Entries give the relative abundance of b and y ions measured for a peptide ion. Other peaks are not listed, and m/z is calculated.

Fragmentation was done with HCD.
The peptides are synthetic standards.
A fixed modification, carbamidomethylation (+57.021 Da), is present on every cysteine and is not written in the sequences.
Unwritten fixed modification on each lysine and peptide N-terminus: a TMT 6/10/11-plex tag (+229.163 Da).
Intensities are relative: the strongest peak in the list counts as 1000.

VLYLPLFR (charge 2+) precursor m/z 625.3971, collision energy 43
(175.119,1000) y1;
(322.187,140) y2;
(329.239,760) b1;
(435.271,30) y3;
(442.323,690) b2;
(532.324,310) y4;
(605.386,860) b3;
(645.408,90) y5;
(718.470,600) b4;
(808.472,120) y6;
(815.523,30) b5;
(921.556,230) y7;
(928.607,50) b6

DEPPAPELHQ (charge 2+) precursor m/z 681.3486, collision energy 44
(147.076,220) y1;
(284.135,370) y2;
(345.197,790) b1;
(397.219,40) y3;
(474.240,1000) b2;
(571.292,630) b3;
(623.315,30) y5;
(668.345,90) b4;
(739.382,490) b5;
(888.457,10) y8;
(965.478,120) b7

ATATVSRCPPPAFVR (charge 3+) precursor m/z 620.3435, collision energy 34
(175.119,1000) y1;
(274.187,50) y2;
(295.176,30) y5 2+;
(301.207,190) b1;
(343.703,190) y6 2+;
(392.229,310) y7 2+;
(402.255,80) b2;
(421.256,30) y3;
(458.774,960) b7 2+;
(472.245,50) y8 2+;
(473.292,140) b3;
(492.293,20) y4;
(538.790,800) b8 2+;
(550.295,40) y9 2+;
(574.340,310) b4;
(587.316,110) b9 2+;
(589.346,150) y5;
(593.811,30) y10 2+;
(635.842,90) b10 2+;
(643.345,30) y11 2+;
(673.408,200) b5;
(684.369,30) b11 2+;
(686.398,230) y6;
(693.869,30) y12 2+;
(719.887,520) b12 2+;
(729.388,50) y13 2+;
(760.440,70) b6;
(779.912,240) y14 2+;
(783.451,620) y7;
(793.422,430) b13 2+;
(842.956,170) b14 2+;
(943.482,180) y8;
(1076.572,10) b8

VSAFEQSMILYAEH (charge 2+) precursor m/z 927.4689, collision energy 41
(156.077,1000) y1;
(285.119,110) y2;
(329.239,200) b1;
(356.156,120) y3;
(416.271,170) b2;
(487.308,350) b3;
(519.220,50) y4;
(632.304,20) y5;
(634.376,340) b4;
(763.419,330) b5;
(891.477,200) b6;
(978.509,310) b7;
(1091.519,90) y9;
(1109.550,170) b8;
(1222.634,70) b9;
(1335.718,20) b10

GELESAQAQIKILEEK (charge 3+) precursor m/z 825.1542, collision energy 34
(376.276,500) y1;
(416.234,500) b2;
(505.318,500) y2;
(609.397,250) y6 2+;
(634.361,500) y3;
(658.361,250) b4;
(747.445,500) y4;
(807.467,1000) b11 2+;
(860.529,250) y5;
(864.009,500) b12 2+

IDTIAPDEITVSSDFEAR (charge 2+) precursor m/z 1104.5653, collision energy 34
(175.119,200) y1;
(246.156,360) y2;
(343.254,320) b1;
(458.281,930) b2;
(522.267,660) y4;
(559.329,600) b3;
(637.294,60) y5;
(672.413,770) b4;
(724.326,50) y6;
(743.450,1000) b5;
(811.358,140) y7;
(910.427,70) y8;
(955.530,230) b7;
(1011.474,140) y9;
(1084.572,160) b8;
(1124.558,150) y10;
(1197.656,110) b9;
(1253.601,350) y11;
(1298.704,40) b10;
(1368.628,40) y12;
(1397.773,50) b11;
(1465.681,650) y13;
(1536.718,300) y14;
(1649.802,70) y15;
(1686.864,90) b14;
(1750.849,120) y16;
(1865.876,40) y17

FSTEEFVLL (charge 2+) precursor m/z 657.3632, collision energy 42
(132.102,20) y1;
(245.186,140) y2;
(377.239,110) b1;
(464.271,60) b2;
(565.318,100) b3;
(694.361,340) b4;
(823.404,1000) b5;
(970.472,300) b6;
(1069.540,40) b7

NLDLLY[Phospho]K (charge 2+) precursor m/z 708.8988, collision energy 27
(344.213,230) b1;
(376.276,190) y1;
(457.297,260) b2;
(572.324,1000) b3;
(619.305,210) y2;
(685.408,160) b4;
(732.389,200) y3;
(798.492,130) b5;
(845.474,690) y4;
(960.500,200) y5;
(1041.522,80) b6;
(1073.584,100) y6

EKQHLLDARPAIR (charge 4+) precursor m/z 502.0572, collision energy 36
(175.119,130) y1;
(228.650,30) y4 2+;
(288.203,20) y2;
(327.868,20) b4 3+;
(342.219,1000) y6 2+;
(358.739,10) b2 2+;
(422.768,60) b3 2+;
(441.599,20) b7 3+;
(456.293,190) y4;
(465.278,10) b8 3+;
(491.298,190) b4 2+;
(517.312,20) b9 3+;
(547.840,90) b5 2+;
(573.342,20) b11 3+;
(604.382,60) b6 2+;
(611.037,20) b12 3+;
(661.895,500) b7 2+